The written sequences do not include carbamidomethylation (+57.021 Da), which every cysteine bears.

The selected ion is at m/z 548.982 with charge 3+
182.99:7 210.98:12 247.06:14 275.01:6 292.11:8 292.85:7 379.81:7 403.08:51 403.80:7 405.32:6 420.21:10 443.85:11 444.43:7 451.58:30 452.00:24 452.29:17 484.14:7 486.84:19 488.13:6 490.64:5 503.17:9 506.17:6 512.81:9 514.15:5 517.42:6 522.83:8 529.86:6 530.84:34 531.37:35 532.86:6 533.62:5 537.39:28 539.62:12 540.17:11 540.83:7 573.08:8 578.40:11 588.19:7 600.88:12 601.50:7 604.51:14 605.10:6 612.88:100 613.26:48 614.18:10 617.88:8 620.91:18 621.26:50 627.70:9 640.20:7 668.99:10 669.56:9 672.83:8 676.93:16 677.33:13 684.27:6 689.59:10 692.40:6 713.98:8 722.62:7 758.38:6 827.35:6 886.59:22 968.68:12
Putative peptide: EYQQPISGQLLLKK
Probability correct: 90%
Other contenders: none
Elemental formula: C75H125N19O22
Protein: D-serine dehydratase (dsdA, Q8XCK5)
Protein positions: 94-107
Protein's organism: Escherichia coli
Residues the ladder does not order: Y2-Q3, Q4-I6, S7-G8, Q9-L10, L11-K14
Annotation: 612.88 -> y11^2+; 403.08 -> b3-H2O or y11-H2O^3+; 531.37 -> b4-H2O; 886.59 -> y8; 452.29 -> b8^2+; 676.93 -> y12^2+ or b12-H2O^2+; 443.85 -> y8^2+; 573.08 -> b10^2+; 758.38 -> y13^2+

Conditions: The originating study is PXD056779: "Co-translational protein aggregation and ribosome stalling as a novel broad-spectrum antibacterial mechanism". Sample origin: Escherichia coli. Experimental condition: material: cells. Peptides were generated by digestion with trypsin. Instrument = LTQ Orbitrap Elite. Expect fragment mass errors of up to 0.5 m/z.